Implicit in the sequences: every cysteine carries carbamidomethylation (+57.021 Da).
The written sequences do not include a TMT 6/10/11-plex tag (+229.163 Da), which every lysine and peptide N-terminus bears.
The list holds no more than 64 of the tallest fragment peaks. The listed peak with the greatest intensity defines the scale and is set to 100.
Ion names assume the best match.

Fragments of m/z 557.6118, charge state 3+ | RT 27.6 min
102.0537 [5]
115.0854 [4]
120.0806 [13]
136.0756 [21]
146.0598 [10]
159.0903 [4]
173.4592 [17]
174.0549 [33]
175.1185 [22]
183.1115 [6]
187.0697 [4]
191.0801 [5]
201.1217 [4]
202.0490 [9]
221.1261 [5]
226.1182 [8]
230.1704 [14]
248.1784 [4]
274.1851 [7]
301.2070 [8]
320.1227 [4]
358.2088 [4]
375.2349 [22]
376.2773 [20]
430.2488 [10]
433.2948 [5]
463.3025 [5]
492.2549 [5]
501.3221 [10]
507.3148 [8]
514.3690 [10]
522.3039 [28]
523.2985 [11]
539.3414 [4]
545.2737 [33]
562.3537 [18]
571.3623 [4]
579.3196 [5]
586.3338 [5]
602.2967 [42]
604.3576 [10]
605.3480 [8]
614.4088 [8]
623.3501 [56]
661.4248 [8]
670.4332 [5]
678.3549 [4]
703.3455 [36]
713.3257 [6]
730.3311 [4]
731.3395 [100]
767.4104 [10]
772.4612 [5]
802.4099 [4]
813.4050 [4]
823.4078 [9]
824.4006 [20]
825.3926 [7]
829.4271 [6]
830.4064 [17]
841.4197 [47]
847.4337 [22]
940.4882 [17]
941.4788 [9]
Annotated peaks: 102.0537 imm(E) | 120.0806 imm(F) | 159.0903 imm(W) | 175.1185 y1 | 183.1115 internal TV-H2O | 187.0697 internal GE | 201.1217 internal TV | 230.1704 cleaved tag | 274.1851 y2 | 301.2070 b1 | 320.1227 internal W(diox)T | 358.2088 y3-NH3 | 375.2349 y3 | 430.2488 b2 | 522.3039 y4 | 545.2737 b3 | 602.2967 b4 | 623.3501 y5 | 703.3455 a5 | 713.3257 b5-H2O | 731.3395 b5 | 802.4099 a6 | 823.4078 y6-H2O | 830.4064 b6 | 841.4197 y6 | 940.4882 y7
Peptide call: AEDGEVW(diox)TFTVR (probable)
Intensity explained: 60% | Observed mass: 1669.814 Da | Residues whose order the peaks leave open: none

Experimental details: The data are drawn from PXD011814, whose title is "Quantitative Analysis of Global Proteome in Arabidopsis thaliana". The sample was sourced from Arabidopsis thaliana. The sample: material: seedling. Protease for the digest: trypsin. The instrument was Q Exactive, and the fragmentation method was HCD.